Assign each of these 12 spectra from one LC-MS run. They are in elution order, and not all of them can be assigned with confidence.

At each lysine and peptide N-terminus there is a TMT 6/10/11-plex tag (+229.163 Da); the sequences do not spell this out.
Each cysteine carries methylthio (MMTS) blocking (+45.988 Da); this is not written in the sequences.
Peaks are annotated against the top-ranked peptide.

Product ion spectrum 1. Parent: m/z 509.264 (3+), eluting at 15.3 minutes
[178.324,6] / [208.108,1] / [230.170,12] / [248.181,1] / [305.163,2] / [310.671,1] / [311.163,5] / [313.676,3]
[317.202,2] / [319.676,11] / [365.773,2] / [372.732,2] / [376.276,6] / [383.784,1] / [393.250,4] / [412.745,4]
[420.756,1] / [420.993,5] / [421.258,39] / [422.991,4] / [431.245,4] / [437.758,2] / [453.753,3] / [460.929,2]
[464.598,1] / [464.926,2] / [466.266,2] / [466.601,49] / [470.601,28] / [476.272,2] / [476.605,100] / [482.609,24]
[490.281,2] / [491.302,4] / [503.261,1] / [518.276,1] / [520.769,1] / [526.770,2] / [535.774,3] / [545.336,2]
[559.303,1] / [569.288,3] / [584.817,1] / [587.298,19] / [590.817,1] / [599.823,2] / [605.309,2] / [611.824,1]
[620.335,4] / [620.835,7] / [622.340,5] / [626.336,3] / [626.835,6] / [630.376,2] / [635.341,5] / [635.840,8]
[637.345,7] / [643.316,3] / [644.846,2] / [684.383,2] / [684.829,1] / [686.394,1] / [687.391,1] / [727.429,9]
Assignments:
ion	m/z
cleaved tag	230.17
b1	317.20
y4++	372.73
y1	376.28
y5-NH3++	412.75
y5++	421.26
b2	431.25
precursor-H3PO4+++	476.61
a3	490.28
y2	491.30
precursor-H2O+++	503.26
b3	518.28
b8-H3PO4++	526.77
b4-H3PO4	587.30
y3-NH3	630.38
y4-NH3	727.43
Suggested sequence: SNSS(+79.97)PPRDK (prob. 98%)
Neutral mass: 1524.770 Da

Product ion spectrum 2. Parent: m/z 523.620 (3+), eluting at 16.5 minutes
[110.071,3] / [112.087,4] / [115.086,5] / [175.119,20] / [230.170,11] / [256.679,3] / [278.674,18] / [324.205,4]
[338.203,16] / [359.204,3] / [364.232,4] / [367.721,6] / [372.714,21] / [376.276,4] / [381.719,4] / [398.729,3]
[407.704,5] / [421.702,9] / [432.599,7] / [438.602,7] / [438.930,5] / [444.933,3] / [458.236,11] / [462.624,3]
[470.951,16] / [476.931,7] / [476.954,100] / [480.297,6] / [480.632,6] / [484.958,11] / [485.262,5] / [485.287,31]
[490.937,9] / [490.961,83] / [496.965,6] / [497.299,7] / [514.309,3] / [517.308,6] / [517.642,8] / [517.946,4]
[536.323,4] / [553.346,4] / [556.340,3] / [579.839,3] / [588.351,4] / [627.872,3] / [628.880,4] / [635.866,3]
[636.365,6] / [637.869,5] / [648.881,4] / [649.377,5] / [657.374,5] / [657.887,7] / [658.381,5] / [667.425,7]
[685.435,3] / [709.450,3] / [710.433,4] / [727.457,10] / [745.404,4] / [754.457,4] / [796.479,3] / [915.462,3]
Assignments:
ion	m/z
imm. R-NH3	112.09
y1	175.12
cleaved tag	230.17
b4++	338.20
y6++	364.23
b5-H3PO4++	372.71
b5++	421.70
precursor-H3PO4+++	490.96
y4-NH3	514.31
precursor-NH3+++	517.95
PVLSR internal	553.35
b10-H3PO4++	648.88
b10-H3PO4++ M+1	649.38
y6-H2O	709.45
y6-NH3	710.43
y6	727.46
y7-H3PO4	796.48
Suggested sequence: TTSRS(+79.97)PVLSRR (prob. 90%)
Neutral mass: 1567.838 Da

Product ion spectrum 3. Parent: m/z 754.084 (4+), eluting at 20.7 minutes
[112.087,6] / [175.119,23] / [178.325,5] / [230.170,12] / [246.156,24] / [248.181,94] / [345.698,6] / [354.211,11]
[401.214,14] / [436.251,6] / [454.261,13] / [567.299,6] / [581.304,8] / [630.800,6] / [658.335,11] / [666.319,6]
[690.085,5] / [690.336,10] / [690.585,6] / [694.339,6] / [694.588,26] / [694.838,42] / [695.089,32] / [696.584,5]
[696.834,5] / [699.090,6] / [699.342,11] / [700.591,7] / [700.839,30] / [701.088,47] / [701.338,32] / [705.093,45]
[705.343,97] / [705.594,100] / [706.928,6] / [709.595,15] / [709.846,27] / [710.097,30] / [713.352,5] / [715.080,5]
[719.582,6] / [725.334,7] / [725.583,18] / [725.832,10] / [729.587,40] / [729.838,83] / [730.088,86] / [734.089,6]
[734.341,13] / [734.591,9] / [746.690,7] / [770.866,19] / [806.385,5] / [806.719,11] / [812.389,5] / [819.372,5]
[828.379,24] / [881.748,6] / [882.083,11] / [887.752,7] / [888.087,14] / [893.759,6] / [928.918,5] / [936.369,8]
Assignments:
ion	m/z
imm. R-NH3	112.09
y1	175.12
cleaved tag	230.17
b4-NH3++	345.70
b4++	354.21
y3	401.21
b2-H2O	436.25
b2	454.26
b8++	567.30
y5-H3PO4	581.30
y10-H3PO4++	630.80
b10++	713.35
precursor-H3PO4++++	729.59
precursor-H3PO4++++ M+1	729.84
precursor-H3PO4++++ M+2	730.09
b11++	770.87
b12-H2O++	819.37
b12++	828.38
Suggested sequence: SHPRPAEEYEDDAERRS(+79.97)PT(+79.97)PER (prob. 90%)
Neutral mass: 3012.307 Da

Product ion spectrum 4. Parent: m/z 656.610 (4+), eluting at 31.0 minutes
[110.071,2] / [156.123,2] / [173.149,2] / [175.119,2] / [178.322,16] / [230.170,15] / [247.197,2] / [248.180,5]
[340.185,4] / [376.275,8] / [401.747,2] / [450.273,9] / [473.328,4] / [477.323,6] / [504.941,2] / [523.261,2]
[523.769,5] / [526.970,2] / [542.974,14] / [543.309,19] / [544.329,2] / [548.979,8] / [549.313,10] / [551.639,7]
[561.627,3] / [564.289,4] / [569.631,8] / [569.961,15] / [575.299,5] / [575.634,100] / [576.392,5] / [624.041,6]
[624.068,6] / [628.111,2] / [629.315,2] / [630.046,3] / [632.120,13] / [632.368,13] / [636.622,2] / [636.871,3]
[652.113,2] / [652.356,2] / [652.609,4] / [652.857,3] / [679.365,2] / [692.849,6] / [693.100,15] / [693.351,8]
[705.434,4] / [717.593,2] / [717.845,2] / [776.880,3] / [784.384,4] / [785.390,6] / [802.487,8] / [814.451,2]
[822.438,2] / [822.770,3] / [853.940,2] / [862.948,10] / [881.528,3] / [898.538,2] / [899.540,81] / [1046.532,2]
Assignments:
ion	m/z
cleaved tag	230.17
y1	376.28
y5++	401.75
y6++	450.27
y2	477.32
b8+++	504.94
PGRPD internal	523.26
b4++	523.77
b10+++	575.63
y3	576.39
precursor-H3PO4++++	632.12
precursor-H3PO4++++ M+1	632.37
precursor-H2O++++	652.11
precursor-NH3++++	652.36
precursor-NH3++++ M+1	652.61
precursor-NH3++++ M+2	652.86
y4	705.43
y5	802.49
b10-H2O++	853.94
b10++	862.95
y6-H2O	881.53
y6	899.54
b4	1046.53
Suggested sequence: TKY(+79.97)DRPGRPDPPEVTK (prob. 65%) or T(+79.97)KYDRPGRPDPPEVTK (prob. 30%)
Neutral mass: 2622.411 Da

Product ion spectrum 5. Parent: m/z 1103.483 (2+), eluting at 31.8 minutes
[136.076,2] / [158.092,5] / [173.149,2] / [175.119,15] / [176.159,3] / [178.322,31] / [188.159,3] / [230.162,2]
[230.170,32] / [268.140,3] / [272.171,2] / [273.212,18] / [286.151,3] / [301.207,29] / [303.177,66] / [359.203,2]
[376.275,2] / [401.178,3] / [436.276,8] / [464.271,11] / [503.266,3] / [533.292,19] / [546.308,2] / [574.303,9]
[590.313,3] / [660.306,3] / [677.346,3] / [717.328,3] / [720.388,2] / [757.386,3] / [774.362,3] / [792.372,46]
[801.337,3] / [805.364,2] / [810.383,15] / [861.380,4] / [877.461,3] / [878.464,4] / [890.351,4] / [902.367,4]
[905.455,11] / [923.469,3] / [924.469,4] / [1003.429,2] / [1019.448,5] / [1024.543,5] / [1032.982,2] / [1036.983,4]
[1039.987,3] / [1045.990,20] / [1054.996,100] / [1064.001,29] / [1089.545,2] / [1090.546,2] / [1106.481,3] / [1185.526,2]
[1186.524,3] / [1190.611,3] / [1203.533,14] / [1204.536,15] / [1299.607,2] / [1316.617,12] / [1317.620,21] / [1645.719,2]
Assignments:
ion	m/z
imm. Y	136.08
y1-NH3	158.09
y1	175.12
cleaved tag	230.17
a1	273.21
y3-NH3	286.15
b1	301.21
y3	303.18
y4-NH3	401.18
a2	436.28
b2	464.27
b3-H3PO4	533.29
b4-H3PO4	590.31
y8	660.31
b5-H3PO4	677.35
y9	717.33
b6-H3PO4	792.37
y11	861.38
b6	890.35
b7-H3PO4	905.46
b7	1003.43
y13	1019.45
b9-H3PO4	1089.55
b9-H3PO4 M+1	1090.55
y14	1106.48
y15-H2O	1185.53
y15-H2O M+1	1186.52
y15	1203.53
y15 M+1	1204.54
y16	1316.62
Suggested sequence: AYS(+79.97)GSDLPSGTGSGGGGADGAR (prob. 95%) or AYSGS(+79.97)DLPSGTGSGGGGADGAR (prob. 5%)
Neutral mass: 2204.951 Da

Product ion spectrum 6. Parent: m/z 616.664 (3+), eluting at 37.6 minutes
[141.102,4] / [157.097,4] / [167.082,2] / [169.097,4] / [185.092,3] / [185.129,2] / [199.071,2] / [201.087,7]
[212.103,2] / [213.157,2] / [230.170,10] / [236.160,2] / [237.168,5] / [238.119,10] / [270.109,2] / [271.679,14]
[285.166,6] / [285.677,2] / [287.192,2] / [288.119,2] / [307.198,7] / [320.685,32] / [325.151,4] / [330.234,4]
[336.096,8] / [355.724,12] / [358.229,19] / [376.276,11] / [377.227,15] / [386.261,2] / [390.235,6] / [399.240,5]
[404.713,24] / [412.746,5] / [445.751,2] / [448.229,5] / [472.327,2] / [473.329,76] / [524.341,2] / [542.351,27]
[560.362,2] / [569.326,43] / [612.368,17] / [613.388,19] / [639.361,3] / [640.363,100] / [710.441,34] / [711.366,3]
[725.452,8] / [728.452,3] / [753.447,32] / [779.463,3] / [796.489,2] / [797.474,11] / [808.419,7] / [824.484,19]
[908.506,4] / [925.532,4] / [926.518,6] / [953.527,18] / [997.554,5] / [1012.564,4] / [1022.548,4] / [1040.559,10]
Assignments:
ion	m/z
AP-CO internal	141.10
SP-CO internal	157.10
SP-H2O internal	167.08
AP internal	169.10
SP internal	185.09
AL internal	185.13
AE internal	201.09
PN internal	212.10
cleaved tag	230.17
y2++	237.17
AES-H2O internal	270.11
y3-H3PO4++	271.68
b1	287.19
AES internal	288.12
y4-H3PO4++	307.20
a2	330.23
PAS(+79.97) internal	336.10
y5-H3PO4++	355.72
b2	358.23
y1	376.28
y6-H3PO4++	399.24
y5++	404.71
y6++	448.23
y2	473.33
y3-H3PO4	542.35
b4	569.33
a5	612.37
y4-H3PO4	613.39
b5	640.36
y5-H3PO4	710.44
y4	711.37
a6	725.45
b6	753.45
a7	796.49
y6-H3PO4	797.47
y5	808.42
b7	824.48
a8	925.53
y7-H3PO4	926.52
b8	953.53
y8-H3PO4	997.55
a9	1012.56
b9-H2O	1022.55
b9	1040.56
Suggested sequence: GAPNALAESPAS(+79.97)PK (prob. 90%)
Neutral mass: 1846.970 Da

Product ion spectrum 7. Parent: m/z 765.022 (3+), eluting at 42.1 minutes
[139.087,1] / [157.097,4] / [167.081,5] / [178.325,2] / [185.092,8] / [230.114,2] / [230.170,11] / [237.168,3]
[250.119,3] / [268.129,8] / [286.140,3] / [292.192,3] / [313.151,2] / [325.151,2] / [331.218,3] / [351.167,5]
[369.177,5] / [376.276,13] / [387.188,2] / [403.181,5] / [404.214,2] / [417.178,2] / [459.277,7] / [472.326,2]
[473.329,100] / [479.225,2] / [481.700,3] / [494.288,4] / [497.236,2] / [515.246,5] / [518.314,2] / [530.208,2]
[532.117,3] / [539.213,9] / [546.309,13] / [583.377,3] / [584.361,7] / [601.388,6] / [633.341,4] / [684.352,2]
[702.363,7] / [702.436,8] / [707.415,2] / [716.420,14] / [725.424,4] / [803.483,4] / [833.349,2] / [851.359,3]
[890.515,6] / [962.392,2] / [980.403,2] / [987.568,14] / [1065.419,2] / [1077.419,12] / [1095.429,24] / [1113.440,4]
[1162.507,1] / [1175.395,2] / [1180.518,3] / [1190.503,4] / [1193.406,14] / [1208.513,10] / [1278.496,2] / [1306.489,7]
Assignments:
ion	m/z
PS-CO internal	157.10
PS-H2O internal	167.08
PS internal	185.09
TQ internal	230.11
cleaved tag	230.17
y2++	237.17
PST-H2O internal	268.13
PST internal	286.14
b1	331.22
y1	376.28
PSTT internal	387.19
b2	459.28
y2	473.33
y7++	494.29
PSTTQ internal	515.25
a3	518.31
b3	546.31
y3-H2O	583.38
y3-NH3	584.36
y3	601.39
b4	633.34
b5-H3PO4	702.36
y4	702.44
y5	803.48
b6-H3PO4	851.36
y6	890.52
b7-H3PO4	980.40
y7	987.57
b8-H3PO4	1095.43
b8-H2O	1175.40
b8	1193.41
b9-H3PO4	1208.51
a9	1278.50
b9	1306.49
Suggested sequence: TQSSS(+79.97)CEDLPSTTQPK (prob. 95%)
Neutral mass: 2292.044 Da

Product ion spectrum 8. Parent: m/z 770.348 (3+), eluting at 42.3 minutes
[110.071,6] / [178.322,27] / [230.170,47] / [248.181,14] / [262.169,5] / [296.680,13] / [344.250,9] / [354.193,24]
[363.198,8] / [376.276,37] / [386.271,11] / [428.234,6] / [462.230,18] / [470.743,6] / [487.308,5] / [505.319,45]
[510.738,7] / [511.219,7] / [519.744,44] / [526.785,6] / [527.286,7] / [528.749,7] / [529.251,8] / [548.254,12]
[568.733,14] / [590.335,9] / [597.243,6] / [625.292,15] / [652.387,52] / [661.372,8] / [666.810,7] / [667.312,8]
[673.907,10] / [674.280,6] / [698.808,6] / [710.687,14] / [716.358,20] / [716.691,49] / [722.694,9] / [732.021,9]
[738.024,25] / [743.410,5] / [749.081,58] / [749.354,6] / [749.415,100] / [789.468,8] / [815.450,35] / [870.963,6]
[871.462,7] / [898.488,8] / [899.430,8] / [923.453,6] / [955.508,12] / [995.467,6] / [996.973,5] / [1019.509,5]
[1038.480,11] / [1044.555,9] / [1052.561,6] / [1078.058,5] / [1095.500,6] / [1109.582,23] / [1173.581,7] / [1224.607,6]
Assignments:
ion	m/z
imm. H	110.07
cleaved tag	230.17
b2++	262.17
b3-H3PO4++	296.68
b4-H3PO4++	354.19
y1	376.28
b1	386.27
b6-H3PO4++	462.23
y2-H2O	487.31
y2	505.32
b6++	511.22
b7-H3PO4++	519.74
b8-H3PO4++	548.25
b7++	568.73
b8++	597.24
b10-H3PO4++	625.29
y3	652.39
b10++	674.28
b11-H3PO4++	698.81
y4	815.45
y5-CH4SO	898.49
b6-H3PO4	923.45
y6-CH4SO	955.51
y6	1019.51
b7-H3PO4	1038.48
y7-CH4SO	1052.56
b8-H3PO4	1095.50
y8-CH4SO	1109.58
y8	1173.58
y9-CH4SO	1224.61
Suggested sequence: RHS(+79.97)DTDDGPGM(+15.99)YFEK (prob. 98%)
Neutral mass: 2308.022 Da

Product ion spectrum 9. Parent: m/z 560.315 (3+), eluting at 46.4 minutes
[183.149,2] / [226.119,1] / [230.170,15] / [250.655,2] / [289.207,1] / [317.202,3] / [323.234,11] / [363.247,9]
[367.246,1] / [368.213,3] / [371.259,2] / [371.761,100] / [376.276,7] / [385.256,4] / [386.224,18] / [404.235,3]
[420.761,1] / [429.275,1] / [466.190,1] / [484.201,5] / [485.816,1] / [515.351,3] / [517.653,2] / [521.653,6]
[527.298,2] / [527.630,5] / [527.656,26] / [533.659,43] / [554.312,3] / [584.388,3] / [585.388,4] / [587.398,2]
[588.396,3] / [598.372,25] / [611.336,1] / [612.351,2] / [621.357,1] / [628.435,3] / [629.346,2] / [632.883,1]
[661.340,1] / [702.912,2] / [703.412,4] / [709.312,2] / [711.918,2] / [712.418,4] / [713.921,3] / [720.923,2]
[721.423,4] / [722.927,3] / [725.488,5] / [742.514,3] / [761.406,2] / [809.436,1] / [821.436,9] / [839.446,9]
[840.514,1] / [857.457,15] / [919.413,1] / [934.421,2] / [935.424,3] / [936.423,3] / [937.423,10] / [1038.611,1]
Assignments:
ion	m/z
PQ internal	226.12
cleaved tag	230.17
a1	289.21
b1	317.20
y3++	323.23
y4-NH3++	363.25
PLR internal	367.25
y4++	371.76
y1	376.28
b2-H3PO4	386.22
y5-NH3++	420.76
y5++	429.28
b2-H2O	466.19
b2	484.20
y6++	485.82
y2-NH3	515.35
precursor-H3PO4+++	527.66
precursor-H2O+++	554.31
y8++	598.37
b4-H3PO4	611.34
y3-NH3	628.44
y9-H3PO4++	632.88
b4	709.31
y4-NH3	725.49
y4	742.51
b6-H3PO4	839.45
y5-NH3	840.51
b6-H2O	919.41
b6	937.42
Suggested sequence: SS(+79.97)PQLDPLRK (prob. 99%)
Neutral mass: 1677.923 Da

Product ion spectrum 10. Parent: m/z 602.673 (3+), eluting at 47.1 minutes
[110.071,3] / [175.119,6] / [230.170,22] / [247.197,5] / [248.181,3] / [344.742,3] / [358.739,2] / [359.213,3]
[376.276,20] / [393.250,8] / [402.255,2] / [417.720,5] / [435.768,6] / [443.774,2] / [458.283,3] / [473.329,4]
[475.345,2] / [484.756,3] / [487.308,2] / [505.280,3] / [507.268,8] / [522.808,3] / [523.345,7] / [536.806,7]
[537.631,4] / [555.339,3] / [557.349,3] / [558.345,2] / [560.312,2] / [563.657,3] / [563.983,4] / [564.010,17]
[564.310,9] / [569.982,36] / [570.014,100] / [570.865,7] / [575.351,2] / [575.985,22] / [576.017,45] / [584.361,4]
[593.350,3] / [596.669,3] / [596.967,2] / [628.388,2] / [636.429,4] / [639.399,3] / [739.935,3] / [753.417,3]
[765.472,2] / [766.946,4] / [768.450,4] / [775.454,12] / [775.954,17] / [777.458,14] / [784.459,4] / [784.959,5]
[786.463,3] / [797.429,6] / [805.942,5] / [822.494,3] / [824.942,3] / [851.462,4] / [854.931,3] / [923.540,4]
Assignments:
ion	m/z
cleaved tag	230.17
b2++	358.74
b1	359.21
y1	376.28
b3-H3PO4++	393.25
b4-H3PO4++	443.77
y2	523.35
b6-H3PO4++	536.81
precursor-H3PO4+++	570.01
b7-H3PO4++	593.35
precursor-H2O+++	596.67
y3	636.43
y4	765.47
y5	822.49
y6	923.54
Suggested sequence: EKS(+79.97)TGEIFK (prob. 95%)
Neutral mass: 1804.997 Da

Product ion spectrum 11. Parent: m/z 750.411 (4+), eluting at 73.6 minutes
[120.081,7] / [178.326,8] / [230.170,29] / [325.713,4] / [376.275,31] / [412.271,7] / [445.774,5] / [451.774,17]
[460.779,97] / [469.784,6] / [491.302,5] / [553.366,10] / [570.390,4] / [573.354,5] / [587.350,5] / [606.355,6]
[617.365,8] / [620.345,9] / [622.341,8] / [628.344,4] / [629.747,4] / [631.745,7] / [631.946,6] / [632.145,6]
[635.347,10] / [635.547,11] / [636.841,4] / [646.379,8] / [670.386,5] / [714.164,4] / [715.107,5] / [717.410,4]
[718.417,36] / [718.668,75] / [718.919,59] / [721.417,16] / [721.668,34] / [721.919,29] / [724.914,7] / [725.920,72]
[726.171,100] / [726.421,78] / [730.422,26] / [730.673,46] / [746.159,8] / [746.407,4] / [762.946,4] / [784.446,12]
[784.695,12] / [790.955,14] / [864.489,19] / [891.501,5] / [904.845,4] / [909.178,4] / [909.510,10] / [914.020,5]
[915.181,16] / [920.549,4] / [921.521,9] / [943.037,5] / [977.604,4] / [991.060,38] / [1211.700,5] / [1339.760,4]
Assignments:
ion	m/z
imm. F	120.08
cleaved tag	230.17
b4-NH3++	325.71
y1	376.28
b7-H3PO4++	460.78
y2	491.30
b3-NH3	553.37
b3	570.39
b10-H3PO4++	587.35
y6++	606.36
y3	620.35
y7++	670.39
y8-NH3++	718.42
y8-NH3++ M+1	718.92
b13-H3PO4++	724.91
precursor-H3PO4++++	725.92
precursor-H3PO4++++ M+1	726.17
precursor-H3PO4++++ M+2	726.42
precursor-NH3++++	746.16
precursor-NH3++++ M+1	746.41
y10++	790.96
y11++	864.49
y12++	914.02
b7-H3PO4	920.55
y4	977.60
y14++	991.06
y6	1211.70
y7	1339.76
Suggested sequence: ALRPPSS(+79.97)PGVFGALQSFKEDK (prob. 80%) or ALRPPS(+79.97)SPGVFGALQSFKEDK (prob. 5%)
Neutral mass: 2997.615 Da

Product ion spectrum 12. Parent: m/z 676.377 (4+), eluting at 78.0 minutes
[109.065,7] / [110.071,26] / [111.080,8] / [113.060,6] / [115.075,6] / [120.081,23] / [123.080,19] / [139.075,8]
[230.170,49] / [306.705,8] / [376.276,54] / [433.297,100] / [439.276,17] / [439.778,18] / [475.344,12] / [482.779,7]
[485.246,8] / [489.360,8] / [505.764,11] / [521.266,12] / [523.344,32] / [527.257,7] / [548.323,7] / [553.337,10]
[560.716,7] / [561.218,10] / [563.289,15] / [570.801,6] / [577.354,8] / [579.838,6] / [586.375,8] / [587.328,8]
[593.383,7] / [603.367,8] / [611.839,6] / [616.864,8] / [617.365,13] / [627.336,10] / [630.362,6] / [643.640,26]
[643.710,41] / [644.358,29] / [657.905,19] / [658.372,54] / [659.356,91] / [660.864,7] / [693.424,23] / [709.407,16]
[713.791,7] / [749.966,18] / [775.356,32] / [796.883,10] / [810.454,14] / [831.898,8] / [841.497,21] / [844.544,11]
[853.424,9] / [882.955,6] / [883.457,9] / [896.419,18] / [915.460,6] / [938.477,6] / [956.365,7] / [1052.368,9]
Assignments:
ion	m/z
imm. F	120.08
cleaved tag	230.17
y1	376.28
y2	523.34
VEK internal	586.38
b7++	593.38
b8++	657.91
b9++	693.42
y4	709.41
b10++	749.97
y5	810.45
b12-H3PO4++	841.50
Suggested sequence: AVEKLSVEALNS(+79.97)LTGEFK (prob. 90%)
Neutral mass: 2701.479 Da

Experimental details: The material is from Mus musculus. Digestion enzyme: trypsin. The experiment used Orbitrap Fusion Lumos as its mass spectrometer.